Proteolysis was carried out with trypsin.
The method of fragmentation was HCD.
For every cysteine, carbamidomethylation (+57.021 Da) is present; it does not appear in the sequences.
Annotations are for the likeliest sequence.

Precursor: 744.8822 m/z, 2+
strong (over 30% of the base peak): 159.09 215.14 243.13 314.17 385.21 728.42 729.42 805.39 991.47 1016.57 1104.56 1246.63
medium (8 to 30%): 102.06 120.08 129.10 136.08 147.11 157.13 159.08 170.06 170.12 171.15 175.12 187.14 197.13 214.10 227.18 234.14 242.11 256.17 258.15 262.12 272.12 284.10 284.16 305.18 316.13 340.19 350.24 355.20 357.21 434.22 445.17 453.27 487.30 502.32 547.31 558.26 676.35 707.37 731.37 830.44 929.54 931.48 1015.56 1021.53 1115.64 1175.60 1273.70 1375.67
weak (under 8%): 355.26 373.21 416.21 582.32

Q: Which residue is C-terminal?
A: K = lysine.

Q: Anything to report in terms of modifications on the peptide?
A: No, there is none to report.

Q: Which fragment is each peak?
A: 102.06 = Imm-E | 129.10 = y1-H2O | 147.11 = y1 | 159.08 = int(AS) | 159.09 = Imm-W | 215.14 = a2 | 234.14 = y2 | 243.13 = b2 | 256.17 = int(AAL) | 272.12 = int(EAA) | 305.18 = y3 | 314.17 = b3 | 316.13 = int(WE) | 357.21 = a4 | 385.21 = b4 | 416.21 = y4-H2O | 434.22 = y4 | 445.17 = int(WEE) | 547.31 = y5 | 558.26 = int(LWEE) | 676.35 = y6 | 805.39 = y7 | 991.47 = y8 | 1104.56 = y9 | 1175.60 = y10 | 1246.63 = y11 | 1375.67 = y12

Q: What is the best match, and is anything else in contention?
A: {"IEAALWEEIEASK": "confident"}